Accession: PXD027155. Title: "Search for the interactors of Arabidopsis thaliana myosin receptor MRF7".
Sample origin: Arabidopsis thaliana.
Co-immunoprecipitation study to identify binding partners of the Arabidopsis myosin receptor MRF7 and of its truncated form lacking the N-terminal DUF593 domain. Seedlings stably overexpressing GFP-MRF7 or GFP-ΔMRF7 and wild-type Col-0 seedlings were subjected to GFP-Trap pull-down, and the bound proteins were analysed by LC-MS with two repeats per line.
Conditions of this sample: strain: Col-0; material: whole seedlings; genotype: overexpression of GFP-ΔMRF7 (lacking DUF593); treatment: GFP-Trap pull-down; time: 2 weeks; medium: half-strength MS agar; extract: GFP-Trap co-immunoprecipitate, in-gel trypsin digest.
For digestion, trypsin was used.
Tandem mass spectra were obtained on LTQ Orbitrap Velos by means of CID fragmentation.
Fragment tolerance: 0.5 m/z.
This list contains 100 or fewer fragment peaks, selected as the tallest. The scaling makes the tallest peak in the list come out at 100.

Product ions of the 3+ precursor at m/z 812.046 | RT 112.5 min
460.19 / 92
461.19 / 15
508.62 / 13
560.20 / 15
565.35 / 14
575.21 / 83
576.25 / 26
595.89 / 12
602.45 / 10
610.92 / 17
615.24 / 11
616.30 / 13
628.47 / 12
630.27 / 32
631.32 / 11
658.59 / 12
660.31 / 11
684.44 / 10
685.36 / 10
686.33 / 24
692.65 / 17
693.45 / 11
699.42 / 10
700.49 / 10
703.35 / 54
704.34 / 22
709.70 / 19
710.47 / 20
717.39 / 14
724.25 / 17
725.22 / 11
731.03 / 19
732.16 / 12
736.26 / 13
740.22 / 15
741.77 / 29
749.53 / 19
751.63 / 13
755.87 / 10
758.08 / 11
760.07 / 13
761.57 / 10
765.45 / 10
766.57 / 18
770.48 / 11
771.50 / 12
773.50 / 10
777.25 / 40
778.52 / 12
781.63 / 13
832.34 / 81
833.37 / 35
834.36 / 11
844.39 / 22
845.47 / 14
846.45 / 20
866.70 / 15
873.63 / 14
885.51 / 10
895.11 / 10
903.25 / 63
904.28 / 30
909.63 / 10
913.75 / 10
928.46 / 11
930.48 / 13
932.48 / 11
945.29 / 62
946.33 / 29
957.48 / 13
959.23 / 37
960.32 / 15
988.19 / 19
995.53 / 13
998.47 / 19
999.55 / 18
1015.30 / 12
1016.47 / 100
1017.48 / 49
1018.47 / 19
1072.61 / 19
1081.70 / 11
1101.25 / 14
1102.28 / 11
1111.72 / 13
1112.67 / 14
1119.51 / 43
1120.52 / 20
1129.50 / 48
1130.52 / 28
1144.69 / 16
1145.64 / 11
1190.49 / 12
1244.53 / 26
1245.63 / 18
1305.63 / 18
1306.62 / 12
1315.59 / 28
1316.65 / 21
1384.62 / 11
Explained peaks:
1016.47 → b9
460.19 → y4
575.21 → y5
832.34 → y7 or b7
903.25 → y16²⁺ or b8
945.29 → y8
703.35 → y6
1017.48 → b9+i
1129.50 → b10
1119.51 → y9
959.23 → y17²⁺
630.27 → b5
946.33 → y8+i
1315.59 → b12
1130.52 → b10+i
576.25 → y5+i
1244.53 → b11
704.34 → y6+i
1316.65 → b12+i
1120.52 → y9+i
998.47 → b9-H2O
988.19 → b17²⁺
1245.63 → b11+i
766.57 → y13²⁺
1305.63 → y11
1144.69 → b20²⁺
461.19 → y4+i
717.39 → b6
565.35 → b10²⁺
1101.25 → b19²⁺
930.48 → b16²⁺
1306.62 → y11+i
595.89 → y10²⁺
1190.49 → y10
631.32 → b5+i
Rank 1: LC[Carbamidomethyl]DQISDAILDAC[Propionamide]LEQDPESK, 0.75
Neutral mass: 2433.116 Da